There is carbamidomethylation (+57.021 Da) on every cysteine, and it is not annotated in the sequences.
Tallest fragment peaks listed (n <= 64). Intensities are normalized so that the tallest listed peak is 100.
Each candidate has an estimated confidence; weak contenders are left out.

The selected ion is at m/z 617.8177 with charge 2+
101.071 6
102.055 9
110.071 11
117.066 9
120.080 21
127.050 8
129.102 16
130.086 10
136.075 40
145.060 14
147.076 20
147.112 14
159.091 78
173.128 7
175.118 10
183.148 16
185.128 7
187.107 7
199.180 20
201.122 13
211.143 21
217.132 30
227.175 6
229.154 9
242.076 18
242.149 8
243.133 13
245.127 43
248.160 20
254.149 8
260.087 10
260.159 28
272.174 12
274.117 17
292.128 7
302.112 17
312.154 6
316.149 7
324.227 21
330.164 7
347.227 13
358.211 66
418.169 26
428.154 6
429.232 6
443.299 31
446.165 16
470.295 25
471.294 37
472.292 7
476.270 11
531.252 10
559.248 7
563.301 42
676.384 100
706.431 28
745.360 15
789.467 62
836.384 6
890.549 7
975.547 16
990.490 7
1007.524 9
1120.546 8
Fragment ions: [(102.055, "immonium E"), (117.066, "a2"), (127.050, "b2-H2O"), (129.102, "y1-H2O"), (130.086, "y1-NH3"), (145.060, "b2"), (147.112, "y1"), (159.091, "immonium W"), (242.076, "b3-H2O"), (248.160, "y2"), (260.087, "b3"), (312.154, "ISE-H2O internal"), (316.149, "SEV internal"), (330.164, "ISE internal"), (347.227, "y3"), (418.169, "a4"), (428.154, "b4-H2O"), (429.232, "ISEV internal"), (446.165, "b4"), (476.270, "y4"), (531.252, "a5"), (559.248, "b5"), (563.301, "y5"), (676.384, "y6"), (789.467, "y7"), (975.547, "y8")]
Hits:
1) GSDWIISEVTK - confident, 99%
Mods: none
Formula: C55H87N13O19
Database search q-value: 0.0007
Protein: NADH dehydrogenase [ubiquinone] flavoprotein 1, mitochondrial (LOC116304682, A0A6P8ITQ9)
Protein positions: 83-93
Neutral mass: 1233.621 Da
Order not shown by the fragments: G1-S2

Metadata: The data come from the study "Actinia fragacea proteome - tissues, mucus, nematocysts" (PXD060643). The sample analysed here came from Actinia fragacea. Recorded for this sample: extract: SDT buffer protein extract, trypsin digest. Peptides were produced with trypsin as the protease. MS instrument: Q Exactive HF | fragmentation: HCD.